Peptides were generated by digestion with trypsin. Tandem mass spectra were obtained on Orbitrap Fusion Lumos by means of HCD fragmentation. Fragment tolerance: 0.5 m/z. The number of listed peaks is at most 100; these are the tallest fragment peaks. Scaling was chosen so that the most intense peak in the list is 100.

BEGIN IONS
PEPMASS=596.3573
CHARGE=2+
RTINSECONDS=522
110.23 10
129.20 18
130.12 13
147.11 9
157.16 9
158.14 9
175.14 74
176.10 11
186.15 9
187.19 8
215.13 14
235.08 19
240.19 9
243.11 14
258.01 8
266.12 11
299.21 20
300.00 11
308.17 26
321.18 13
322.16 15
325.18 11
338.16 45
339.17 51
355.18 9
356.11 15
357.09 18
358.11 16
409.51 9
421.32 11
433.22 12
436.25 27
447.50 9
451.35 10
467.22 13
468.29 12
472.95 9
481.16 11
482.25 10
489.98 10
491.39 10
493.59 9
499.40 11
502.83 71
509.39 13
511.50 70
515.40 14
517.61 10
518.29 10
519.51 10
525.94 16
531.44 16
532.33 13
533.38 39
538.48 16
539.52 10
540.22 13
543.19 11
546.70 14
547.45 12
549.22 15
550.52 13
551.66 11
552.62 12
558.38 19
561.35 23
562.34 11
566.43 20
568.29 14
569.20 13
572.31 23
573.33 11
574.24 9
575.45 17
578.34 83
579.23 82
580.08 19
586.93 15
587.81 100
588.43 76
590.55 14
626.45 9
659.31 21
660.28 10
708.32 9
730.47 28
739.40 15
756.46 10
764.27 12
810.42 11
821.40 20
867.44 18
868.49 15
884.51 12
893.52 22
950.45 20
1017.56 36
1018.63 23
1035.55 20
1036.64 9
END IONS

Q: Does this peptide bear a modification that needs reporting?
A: No.

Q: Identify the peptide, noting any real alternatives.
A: VAHQLQALRR (almost certain)

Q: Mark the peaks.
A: 175.14 = y1; 511.50 = y8++; 339.17 = b6++; 1017.56 = b9; 730.47 = b7-H2O; 436.25 = b4; 308.17 = b3; 1018.63 = b9 M+1; 659.31 = b6-H2O; 549.22 = b5; 515.40 = y4; 884.51 = y7; 660.28 = b6-H2O M+1; 756.46 = y6; 110.23 = imm(H); 157.16 = y1-H2O

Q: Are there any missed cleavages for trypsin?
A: Missed sites: 1, after R9.

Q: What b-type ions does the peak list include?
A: b3, b4, b5, b6 and b9.